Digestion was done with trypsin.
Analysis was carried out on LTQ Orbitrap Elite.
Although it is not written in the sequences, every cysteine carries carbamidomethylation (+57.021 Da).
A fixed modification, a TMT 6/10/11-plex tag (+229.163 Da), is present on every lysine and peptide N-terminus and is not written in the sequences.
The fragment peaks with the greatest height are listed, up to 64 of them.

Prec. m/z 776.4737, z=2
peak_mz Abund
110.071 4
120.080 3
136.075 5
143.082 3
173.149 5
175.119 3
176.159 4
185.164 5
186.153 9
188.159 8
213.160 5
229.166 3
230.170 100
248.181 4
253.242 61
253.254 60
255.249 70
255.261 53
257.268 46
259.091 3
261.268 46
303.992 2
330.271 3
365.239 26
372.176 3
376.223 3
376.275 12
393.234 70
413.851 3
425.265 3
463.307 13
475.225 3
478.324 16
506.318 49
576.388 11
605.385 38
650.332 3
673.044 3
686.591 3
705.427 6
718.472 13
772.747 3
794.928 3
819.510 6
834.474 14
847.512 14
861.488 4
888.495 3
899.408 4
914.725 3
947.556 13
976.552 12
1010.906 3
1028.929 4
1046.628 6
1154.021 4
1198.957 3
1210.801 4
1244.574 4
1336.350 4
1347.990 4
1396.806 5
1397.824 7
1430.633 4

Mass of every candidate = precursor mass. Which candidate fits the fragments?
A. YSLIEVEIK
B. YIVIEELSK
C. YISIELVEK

B, which is YIVIEELSK.

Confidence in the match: almost certain, 99%
Fragment ions:
| m/z | ion |
|---|---|
| 136.075 | Y immonium |
| 230.170 | tag ion |
| 365.239 | a1 |
| 372.176 | int. IEE |
| 376.275 | y1 |
| 393.234 | b1 |
| 463.307 | y2 |
| 478.324 | a2 |
| 506.318 | b2 |
| 576.388 | y3 |
| 605.385 | b3 |
| 705.427 | y4 |
| 718.472 | b4 |
| 834.474 | y5 |
| 847.512 | b5 |
| 947.556 | y6 |
| 976.552 | b6 |
| 1046.628 | y7 |